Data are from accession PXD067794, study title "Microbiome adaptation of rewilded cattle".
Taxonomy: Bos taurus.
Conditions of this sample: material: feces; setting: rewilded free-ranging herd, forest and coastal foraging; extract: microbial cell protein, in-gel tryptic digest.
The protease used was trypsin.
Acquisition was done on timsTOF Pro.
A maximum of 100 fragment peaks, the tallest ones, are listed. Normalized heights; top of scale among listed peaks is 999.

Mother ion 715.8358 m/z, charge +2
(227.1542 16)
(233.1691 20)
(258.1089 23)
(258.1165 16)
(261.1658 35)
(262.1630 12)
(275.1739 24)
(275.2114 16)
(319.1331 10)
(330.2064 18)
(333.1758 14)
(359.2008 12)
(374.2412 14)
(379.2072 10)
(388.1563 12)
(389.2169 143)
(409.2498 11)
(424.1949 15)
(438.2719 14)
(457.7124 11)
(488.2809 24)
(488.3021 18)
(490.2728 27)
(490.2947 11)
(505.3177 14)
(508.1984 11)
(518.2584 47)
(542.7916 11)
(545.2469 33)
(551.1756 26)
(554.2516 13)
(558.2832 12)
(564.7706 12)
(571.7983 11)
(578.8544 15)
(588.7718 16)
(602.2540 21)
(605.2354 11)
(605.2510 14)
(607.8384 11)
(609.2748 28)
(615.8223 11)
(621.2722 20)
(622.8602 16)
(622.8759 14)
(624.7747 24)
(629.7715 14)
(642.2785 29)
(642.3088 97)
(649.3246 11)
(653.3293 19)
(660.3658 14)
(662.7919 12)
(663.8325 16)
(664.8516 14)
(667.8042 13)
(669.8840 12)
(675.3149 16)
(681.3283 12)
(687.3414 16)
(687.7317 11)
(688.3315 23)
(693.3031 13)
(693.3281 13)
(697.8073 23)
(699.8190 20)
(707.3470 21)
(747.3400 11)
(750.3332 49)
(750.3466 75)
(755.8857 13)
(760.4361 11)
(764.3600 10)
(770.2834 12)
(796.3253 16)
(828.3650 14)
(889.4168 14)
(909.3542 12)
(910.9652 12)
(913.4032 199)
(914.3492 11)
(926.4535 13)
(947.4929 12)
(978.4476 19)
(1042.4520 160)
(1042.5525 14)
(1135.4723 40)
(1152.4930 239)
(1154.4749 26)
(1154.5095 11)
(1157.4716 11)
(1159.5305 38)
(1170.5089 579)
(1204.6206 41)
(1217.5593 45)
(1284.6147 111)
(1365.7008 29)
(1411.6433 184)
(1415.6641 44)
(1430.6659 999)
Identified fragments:
275.17: y2 +QK
374.24: y3 +V
488.28: y4 +N
750.35: y6 +M[Oxidation]D
913.40: y7 +Y
1042.45: y8 +E
1170.51: y9 +Q
642.31: y10++ +L
389.22: b3 +FLQ
518.26: b4 +E
681.33: b5 +Y
828.37: b6 +M[Oxidation]
978.45: y8-CH4SO
1152.49: y9-H2O
764.36: b6-CH4SO
233.17: a2
653.33: a5
1430.67: precursor
Plausible peptides:
- FLQEYM[Oxidation]DNVQK - 0.99
Modified residues: oxidation on M6
Error: +1.6 ppm
Share of listed intensity explained: 61%
Cleavages seen: 9 of 10
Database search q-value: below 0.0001
Precursor neutral mass: 1429.657 Da
Order not fixed by the main ion series: Q10-K11